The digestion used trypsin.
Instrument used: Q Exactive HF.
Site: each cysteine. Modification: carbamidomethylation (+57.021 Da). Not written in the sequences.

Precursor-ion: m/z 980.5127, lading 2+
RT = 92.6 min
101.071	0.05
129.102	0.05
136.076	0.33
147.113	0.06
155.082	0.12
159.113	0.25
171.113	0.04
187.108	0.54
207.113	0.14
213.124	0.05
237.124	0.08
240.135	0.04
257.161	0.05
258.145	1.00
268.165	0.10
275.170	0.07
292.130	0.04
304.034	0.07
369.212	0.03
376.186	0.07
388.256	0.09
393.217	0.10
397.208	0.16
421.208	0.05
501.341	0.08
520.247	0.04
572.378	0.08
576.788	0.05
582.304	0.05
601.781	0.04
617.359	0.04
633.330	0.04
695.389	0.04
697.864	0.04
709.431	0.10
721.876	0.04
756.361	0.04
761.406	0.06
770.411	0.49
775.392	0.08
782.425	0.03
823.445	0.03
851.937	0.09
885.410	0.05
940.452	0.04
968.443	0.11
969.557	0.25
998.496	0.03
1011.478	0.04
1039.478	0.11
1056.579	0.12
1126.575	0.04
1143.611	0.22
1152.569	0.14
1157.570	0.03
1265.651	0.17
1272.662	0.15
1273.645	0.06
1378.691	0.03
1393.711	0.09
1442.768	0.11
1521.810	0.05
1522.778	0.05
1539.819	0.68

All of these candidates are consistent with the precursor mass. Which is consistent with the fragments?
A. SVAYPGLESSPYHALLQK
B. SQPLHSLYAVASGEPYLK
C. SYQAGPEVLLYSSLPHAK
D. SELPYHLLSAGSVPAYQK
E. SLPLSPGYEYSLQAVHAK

Answer: A, SVAYPGLESSPYHALLQK. For the b and y ions, the match counts are 18 for A, 1 for B, 1 for C, 3 for D and 2 for E.

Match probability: 99%
Explained peaks: 101.071 -> imm. Q; 129.102 -> y(1)-H2O; 136.076 -> imm. Y; 147.113 -> y(1); 155.082 -> internal PG; 159.113 -> a(2); 171.113 -> internal VA; 187.108 -> b(2); 240.135 -> b(3)-H2O; 257.161 -> y(2)-H2O; 258.145 -> b(3); 268.165 -> internal PGL; 275.170 -> y(2); 388.256 -> y(3); 393.217 -> a(4); 397.208 -> internal PGLE; 421.208 -> b(4); 501.341 -> y(4); 572.378 -> y(5); 582.304 -> internal PYHAL; 695.389 -> internal PYHALL; 709.431 -> y(6); 721.876 -> y(13)++; 761.406 -> y(14)-H2O++; 770.411 -> y(14)++; 851.937 -> y(15)++; 969.557 -> y(8); 1056.579 -> y(9); 1126.575 -> y(10)-NH3; 1143.611 -> y(10); 1272.662 -> y(11); 1442.768 -> y(13); 1521.810 -> y(14)-H2O; 1522.778 -> y(14)-NH3; 1539.819 -> y(14)